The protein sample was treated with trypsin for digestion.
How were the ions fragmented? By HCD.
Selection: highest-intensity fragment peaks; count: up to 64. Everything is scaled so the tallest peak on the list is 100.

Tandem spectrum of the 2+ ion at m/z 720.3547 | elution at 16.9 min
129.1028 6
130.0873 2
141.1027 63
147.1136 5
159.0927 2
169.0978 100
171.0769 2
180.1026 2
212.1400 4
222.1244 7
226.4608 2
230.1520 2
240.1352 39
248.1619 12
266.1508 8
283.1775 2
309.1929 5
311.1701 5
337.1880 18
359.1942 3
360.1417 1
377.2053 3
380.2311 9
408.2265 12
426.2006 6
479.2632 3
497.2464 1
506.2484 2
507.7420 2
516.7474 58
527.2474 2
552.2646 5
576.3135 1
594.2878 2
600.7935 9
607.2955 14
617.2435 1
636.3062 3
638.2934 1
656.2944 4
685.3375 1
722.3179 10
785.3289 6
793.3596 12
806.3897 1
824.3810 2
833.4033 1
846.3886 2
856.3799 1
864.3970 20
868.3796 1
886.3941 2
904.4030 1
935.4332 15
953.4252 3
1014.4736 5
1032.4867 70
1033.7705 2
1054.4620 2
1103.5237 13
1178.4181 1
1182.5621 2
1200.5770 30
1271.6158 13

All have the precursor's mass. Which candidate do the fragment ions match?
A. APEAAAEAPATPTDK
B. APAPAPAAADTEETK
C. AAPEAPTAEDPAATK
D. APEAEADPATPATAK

APAPAPAAADTEETK, choice B. The number of matched b and y ions is 4 for A, 22 for B, 6 for C and 5 for D.

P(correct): 99%
Fragment assignments:
- y1, 147.1136
- y2, 248.1619
- y3, 377.2053
- y4, 506.2484
- y5, 607.2955
- y6, 722.3179
- y7, 793.3596
- y8, 864.3970
- y9, 935.4332
- y10, 1032.4867
- y10^2+, 516.7474
- y11, 1103.5237
- y11^2+, 552.2646
- y12, 1200.5770
- y12^2+, 600.7935
- y13, 1271.6158
- y13^2+, 636.3062
- b2, 169.0978
- b3, 240.1352
- b4, 337.1880
- b5, 408.2265
- b7, 576.3135
- y1-18, 129.1028
- y1-17, 130.0873
- y2-18, 230.1520
- y3-18, 359.1942
- y8-18, 846.3886
- y10-18, 1014.4736
- y10-18^2+, 507.7420
- y12-18, 1182.5621
- b3-18, 222.1244
- a2, 141.1027
- a3, 212.1400
- a4, 309.1929
- a5, 380.2311
- int PAP, 266.1508
- int APAA, 311.1701
- int TEE, 360.1417
- int PAAAD, 426.2006
- int PAPAAA, 479.2632
- int PAAADT, 527.2474